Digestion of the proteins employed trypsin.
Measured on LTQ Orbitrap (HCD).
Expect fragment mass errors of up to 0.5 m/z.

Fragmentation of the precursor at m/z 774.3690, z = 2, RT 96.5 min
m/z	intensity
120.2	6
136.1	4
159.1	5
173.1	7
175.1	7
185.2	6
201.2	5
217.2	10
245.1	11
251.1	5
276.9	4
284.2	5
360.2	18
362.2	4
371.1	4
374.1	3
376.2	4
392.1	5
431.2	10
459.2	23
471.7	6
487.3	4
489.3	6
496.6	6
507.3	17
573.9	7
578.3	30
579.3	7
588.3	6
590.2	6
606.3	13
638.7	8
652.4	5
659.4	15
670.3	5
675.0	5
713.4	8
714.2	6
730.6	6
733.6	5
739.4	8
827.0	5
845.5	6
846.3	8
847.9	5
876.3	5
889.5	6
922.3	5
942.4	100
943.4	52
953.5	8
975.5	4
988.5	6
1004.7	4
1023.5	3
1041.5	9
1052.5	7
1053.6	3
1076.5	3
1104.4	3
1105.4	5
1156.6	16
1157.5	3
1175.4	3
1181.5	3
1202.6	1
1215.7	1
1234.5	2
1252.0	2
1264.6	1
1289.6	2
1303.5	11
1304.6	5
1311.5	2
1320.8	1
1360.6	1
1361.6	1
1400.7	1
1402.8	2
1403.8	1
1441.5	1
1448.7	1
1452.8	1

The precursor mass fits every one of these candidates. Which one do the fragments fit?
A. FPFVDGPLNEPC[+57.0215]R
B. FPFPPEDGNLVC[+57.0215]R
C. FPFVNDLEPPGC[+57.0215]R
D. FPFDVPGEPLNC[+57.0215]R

Result: D, FPFDVPGEPLNC[+57.0215]R. Number of matched b and y ions: 12 for A, 9 for B, 10 for C and 16 for D.

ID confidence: firm
Peak annotations: y1 = 175.1 | a2 = 217.2 | b2 = 245.1 | b3 = 392.1 | y3-H2O = 431.2 | b4-H2O = 489.3 | b4 = 507.3 | a5 = 578.3 | b5-H2O = 588.3 | b5 = 606.3 | y11(2+) = 652.4 | y5 = 659.4 | y7 = 845.5 | b8 = 889.5 | y8 = 942.4 | y8 13C = 943.4 | y9-H2O = 1023.5 | y9 = 1041.5 | y10 = 1156.6 | y10 13C = 1157.5 | y11 = 1303.5 | y11 13C = 1304.6